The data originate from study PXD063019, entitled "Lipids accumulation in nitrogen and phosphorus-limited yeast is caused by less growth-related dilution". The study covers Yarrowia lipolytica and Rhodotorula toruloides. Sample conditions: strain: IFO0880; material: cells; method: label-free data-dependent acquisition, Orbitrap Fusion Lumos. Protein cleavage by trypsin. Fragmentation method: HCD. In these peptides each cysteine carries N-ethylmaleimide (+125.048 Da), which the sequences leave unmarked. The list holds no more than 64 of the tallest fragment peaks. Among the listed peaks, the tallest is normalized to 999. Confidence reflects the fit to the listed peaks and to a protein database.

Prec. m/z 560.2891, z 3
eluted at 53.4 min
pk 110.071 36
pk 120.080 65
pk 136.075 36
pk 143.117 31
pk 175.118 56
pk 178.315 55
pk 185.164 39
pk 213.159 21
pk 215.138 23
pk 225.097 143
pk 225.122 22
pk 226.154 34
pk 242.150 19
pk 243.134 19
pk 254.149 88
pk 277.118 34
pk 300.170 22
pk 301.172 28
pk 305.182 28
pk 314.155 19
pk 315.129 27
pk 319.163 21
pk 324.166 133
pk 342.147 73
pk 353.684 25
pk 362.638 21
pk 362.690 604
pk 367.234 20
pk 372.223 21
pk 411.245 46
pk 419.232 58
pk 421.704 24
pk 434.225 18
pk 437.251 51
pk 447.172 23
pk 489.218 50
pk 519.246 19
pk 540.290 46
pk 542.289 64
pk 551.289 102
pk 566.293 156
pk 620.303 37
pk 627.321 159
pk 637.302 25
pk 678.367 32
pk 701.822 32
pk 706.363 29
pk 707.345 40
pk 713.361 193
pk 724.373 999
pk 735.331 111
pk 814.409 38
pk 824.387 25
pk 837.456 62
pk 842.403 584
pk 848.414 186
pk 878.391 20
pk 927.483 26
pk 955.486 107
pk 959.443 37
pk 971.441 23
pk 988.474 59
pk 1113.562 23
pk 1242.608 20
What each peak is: 175.118 y1 +R; 411.245 y3 +HV; 540.290 y4 +E; 627.321 y5 +S; 724.373 y6 +P; 362.690 y6²⁺; 837.456 y7 +I; 419.232 y7²⁺; 1113.562 y9 +FE; 1242.608 y10 +E; 225.097 b2 +SH; 324.166 b3 +V; 437.251 b4 +I; 566.293 b5 +E; 713.361 b6 +F; 842.403 b7 +E; 421.704 b7²⁺; 955.486 b8 +I; 706.363 y6-H2O; 707.345 y6-NH3; 353.684 y6-H2O²⁺; 824.387 b7-H2O; 814.409 a7; 185.164 int VI-CO; 213.159 int VI; 215.138 int IE-CO; 225.122 int IE-H2O; 243.134 int IE; 277.118 int EF; 519.246 int IEFE; 110.071 immonium H; 120.080 immonium F
Proposed peptides:
1. SHVIEFEIPSEHVR | 99%
Mods: none
Theoretical neutral mass: 1677.8475 Da
Precursor error: -1.2 ppm